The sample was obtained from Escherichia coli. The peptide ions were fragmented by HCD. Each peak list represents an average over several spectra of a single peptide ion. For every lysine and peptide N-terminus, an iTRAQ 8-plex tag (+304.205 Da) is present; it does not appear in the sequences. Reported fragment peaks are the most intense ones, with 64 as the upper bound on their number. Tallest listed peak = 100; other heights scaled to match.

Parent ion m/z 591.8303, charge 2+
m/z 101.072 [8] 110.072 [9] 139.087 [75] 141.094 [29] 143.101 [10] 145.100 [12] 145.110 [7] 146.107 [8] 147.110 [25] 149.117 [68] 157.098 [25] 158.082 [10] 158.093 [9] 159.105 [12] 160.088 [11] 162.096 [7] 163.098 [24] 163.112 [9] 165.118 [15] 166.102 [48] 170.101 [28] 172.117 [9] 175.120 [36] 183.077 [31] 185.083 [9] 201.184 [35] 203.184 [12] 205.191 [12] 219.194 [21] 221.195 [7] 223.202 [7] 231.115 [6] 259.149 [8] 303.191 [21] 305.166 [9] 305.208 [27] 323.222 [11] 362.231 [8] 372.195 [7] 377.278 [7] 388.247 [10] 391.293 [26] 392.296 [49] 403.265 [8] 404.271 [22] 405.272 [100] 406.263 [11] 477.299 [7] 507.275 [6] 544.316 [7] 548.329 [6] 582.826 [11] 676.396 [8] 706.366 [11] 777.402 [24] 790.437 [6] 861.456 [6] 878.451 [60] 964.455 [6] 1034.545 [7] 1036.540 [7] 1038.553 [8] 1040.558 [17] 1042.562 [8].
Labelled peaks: 175.12 -> y1 | 777.40 -> y7 | 582.83 -> prec-H2O^2 | 406.26 -> b1 | 706.37 -> y6 | 158.09 -> y1-NH3 | 305.17 -> y2-NH3 | 101.07 -> Imm-Q | 676.40 -> b4 | 477.30 -> b2 | 790.44 -> b5 | 507.28 -> y4 | 548.33 -> b3
Proposed peptide: TAAQNAFR (prob. 90%)
Modifications: only the fixed ones
Explained intensity: 13%
Protein match: Co-chaperone protein DjlA (djlA, P31680)
Residues: 95-102